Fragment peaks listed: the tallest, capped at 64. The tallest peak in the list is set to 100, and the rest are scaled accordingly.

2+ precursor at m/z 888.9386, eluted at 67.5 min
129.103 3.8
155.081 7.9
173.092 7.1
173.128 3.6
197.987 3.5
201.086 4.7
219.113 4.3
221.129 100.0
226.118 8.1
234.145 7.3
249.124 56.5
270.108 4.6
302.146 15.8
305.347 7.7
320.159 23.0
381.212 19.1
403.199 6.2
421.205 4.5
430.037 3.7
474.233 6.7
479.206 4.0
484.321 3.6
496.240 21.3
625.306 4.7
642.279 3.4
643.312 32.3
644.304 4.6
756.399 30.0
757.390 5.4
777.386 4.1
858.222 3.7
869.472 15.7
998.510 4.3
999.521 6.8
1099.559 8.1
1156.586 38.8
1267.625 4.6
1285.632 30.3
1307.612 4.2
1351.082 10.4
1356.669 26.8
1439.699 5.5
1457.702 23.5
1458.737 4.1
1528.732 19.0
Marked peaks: 234.145 = y2 +SK; 381.212 = y3 +F; 496.240 = y4 +D; 643.312 = y5 +F; 756.399 = y6 +L; 869.472 = y7 +I; 998.510 = y8 +E; 1099.559 = y9 +T; 1156.586 = y10 +G; 1285.632 = y11 +E; 1356.669 = y12 +A; 1457.702 = y13 +T; 1528.732 = y14 +A; 249.124 = b2 +TF; 320.159 = b3 +A; 421.205 = b4 +T; 129.103 = y1-H2O; 479.206 = y4-NH3; 625.306 = y5-H2O; 1267.625 = y11-H2O; 1439.699 = y13-H2O; 302.146 = b3-H2O; 403.199 = b4-H2O; 474.233 = b5-H2O; 221.129 = a2; 155.081 = AT-H2O internal; 173.092 = AT internal; 201.086 = AE internal; 219.113 = FA internal
Top candidate: TFATAEGTEILFDFSK
Conf.: almost certain
Mods: none
Calculated monoisotopic mass: 1775.8618 Da
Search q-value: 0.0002
Organism: Verticillium dahliae
Neutral mass: 1775.863 Da

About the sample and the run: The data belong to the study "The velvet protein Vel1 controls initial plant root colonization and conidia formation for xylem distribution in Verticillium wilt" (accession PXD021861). Species: Verticillium dahliae JR2. The study characterises the four velvet proteins of the plant-pathogenic fungus Verticillium dahliae (Vel1, Vel2, Vel3, Vos1) in development, secondary metabolism and tomato infection. For the proteomics part, GFP-tagged velvet proteins were affinity-purified from vegetative mycelium with GFP-Trap beads and compared with free GFP and wild-type controls to find interaction partners. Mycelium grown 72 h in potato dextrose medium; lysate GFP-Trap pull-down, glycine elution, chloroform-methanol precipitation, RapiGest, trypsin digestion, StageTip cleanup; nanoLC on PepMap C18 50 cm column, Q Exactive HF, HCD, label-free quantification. The sample: strain: JR2; material: vegetative mycelium; medium: potato dextrose medium; time: 72 h growth; extract: GFP-Trap affinity pull-down eluate. Digestion of the proteins employed trypsin. Acquisition: HCD on Q Exactive HF.